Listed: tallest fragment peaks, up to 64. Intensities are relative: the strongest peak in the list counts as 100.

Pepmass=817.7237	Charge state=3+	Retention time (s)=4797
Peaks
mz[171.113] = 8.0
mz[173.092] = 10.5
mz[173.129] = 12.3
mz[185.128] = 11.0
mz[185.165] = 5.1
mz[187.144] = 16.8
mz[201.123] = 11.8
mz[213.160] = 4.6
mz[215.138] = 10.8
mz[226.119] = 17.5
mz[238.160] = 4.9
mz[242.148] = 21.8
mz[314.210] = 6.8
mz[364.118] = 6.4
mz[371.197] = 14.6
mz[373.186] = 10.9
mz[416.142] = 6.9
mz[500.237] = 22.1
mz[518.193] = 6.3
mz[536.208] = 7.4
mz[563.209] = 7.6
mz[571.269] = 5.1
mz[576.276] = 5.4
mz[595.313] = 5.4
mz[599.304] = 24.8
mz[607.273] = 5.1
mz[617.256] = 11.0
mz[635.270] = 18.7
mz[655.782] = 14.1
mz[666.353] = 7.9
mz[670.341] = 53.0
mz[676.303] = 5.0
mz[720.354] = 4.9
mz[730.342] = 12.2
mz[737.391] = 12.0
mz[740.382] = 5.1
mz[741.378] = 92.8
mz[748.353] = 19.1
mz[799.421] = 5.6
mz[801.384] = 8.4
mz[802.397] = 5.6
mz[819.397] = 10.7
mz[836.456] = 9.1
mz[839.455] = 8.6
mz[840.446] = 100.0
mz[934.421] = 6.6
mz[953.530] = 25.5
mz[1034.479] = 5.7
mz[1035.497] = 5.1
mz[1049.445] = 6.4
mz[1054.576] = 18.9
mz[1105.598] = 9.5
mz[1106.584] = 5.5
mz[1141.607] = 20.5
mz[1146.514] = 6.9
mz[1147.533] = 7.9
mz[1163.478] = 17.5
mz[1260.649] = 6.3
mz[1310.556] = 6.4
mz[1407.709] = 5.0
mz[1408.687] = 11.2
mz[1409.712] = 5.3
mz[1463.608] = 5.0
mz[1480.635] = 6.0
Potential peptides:
1. TASEM(ox)VLADDNFSTIVAAVEEGR(+10)	99%
Elemental formula: C96[13C]6H165N23[15N]4O40S; Monoisotopic mass: 2450.1511 Da; Matched intensity: 73%; Bond coverage: 19 of 22; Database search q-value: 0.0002; Observed mass: 2450.149 Da; Order not fixed by the main ion series: T1-A2, S3-M5
Fragment ions:
840.446 → y8
741.378 → y7
670.341 → y6
953.530 → y9
599.304 → y5
500.237 → y4
242.148 → y2
1141.607 → y11
748.353 → b7
1054.576 → y10
635.270 → b6
1163.478 → b11
187.144 → TI-CO internal
371.197 → y3
730.342 → b7-H2O
185.128 → y1
617.256 → b6-H2O
215.138 → TI internal
819.397 → b8
173.092 → b2
801.384 → b8-H2O
171.113 → VA internal
536.208 → b5
416.142 → ADDN internal
314.210 → TIV internal
934.421 → b9
1049.445 → b10
364.118 → SEM(ox) internal
1310.556 → b12
518.193 → b5-H2O
1480.635 → b14-H2O
571.269 → b6-CH4SO
607.273 → a6
185.165 → VL-CO internal
213.160 → VL internal

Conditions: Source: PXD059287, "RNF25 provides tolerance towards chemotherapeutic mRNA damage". This sample is of Homo sapiens origin. Conditions of this sample: strain: HAP1; material: cells; dose: 5 µM; time: 4 hours; extract: diGly (ubiquitin remnant) peptide enrichment. Proteins were digested with trypsin. Mass spectrometer: Q Exactive Plus. Fragmentation method: HCD.